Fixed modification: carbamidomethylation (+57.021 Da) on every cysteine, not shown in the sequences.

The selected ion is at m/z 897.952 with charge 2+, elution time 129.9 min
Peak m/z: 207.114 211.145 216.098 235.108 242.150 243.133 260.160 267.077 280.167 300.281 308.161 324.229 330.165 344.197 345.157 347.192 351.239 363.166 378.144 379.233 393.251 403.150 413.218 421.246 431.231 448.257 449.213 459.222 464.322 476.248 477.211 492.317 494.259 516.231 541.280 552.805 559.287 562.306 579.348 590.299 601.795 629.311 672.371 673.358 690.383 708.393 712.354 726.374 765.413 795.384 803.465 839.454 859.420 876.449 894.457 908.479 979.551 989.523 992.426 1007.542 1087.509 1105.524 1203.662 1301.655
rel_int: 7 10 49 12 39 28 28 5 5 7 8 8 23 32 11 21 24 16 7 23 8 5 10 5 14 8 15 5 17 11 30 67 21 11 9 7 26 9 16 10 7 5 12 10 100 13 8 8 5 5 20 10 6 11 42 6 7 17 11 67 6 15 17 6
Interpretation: VS[Phospho]PLLSEGELPVFSQL - very strong
Modified residues: phosphorylation on S2
Chemical formula: C79H128N17O28P
Share of listed intensity explained: 81%
Bond coverage: 9 of 15
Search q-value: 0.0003
Protein's organism: Homo sapiens
Order not shown by the fragments: V1-S2, P3-L4, S6-E7, G8-E9, P11-V12, Q15-L16
Fragment ions:
207.11 int. FS-28
211.15 int. PL
216.10 int. SQ
235.11 int. FS
242.15 y2-18
243.13 y2-17
260.16 y2
267.08 b2
324.23 int. PLL
330.17 y3-17
344.20 int. PVF
345.16 int. FSQ-18
347.19 y3
363.17 int. FSQ
378.14 int. S[Phospho]PL
379.23 b4-98
431.23 int. PVFS
449.21 a4
476.25 y4-18
477.21 b4
492.32 b5-98
494.26 y4
559.29 int. PVFSQ
579.35 b6-98
590.30 b5
672.37 y6-18
673.36 y6-17
690.38 y6
708.39 b7-98
765.41 b8-98
803.47 y7
894.46 b9-98
989.52 y9
992.43 b9
1007.54 b10-98
1087.51 b10-18
1105.52 b10
1203.66 b12-98
1301.66 b12

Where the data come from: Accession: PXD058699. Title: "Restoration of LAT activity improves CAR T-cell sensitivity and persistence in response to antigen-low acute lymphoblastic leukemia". The sample originates from Homo sapiens. Recorded for this sample: strain: Jurkat (CD22BBz CAR clone) co-incubated with NALM6; material: cells; time: 15 min co-incubation; extract: phosphopeptides (TiO2 and Fe-NTA enrichment); fraction: high pH fraction 5. Proteins were subjected to digestion with trypsin. Instrument: Q Exactive HF-X, HCD.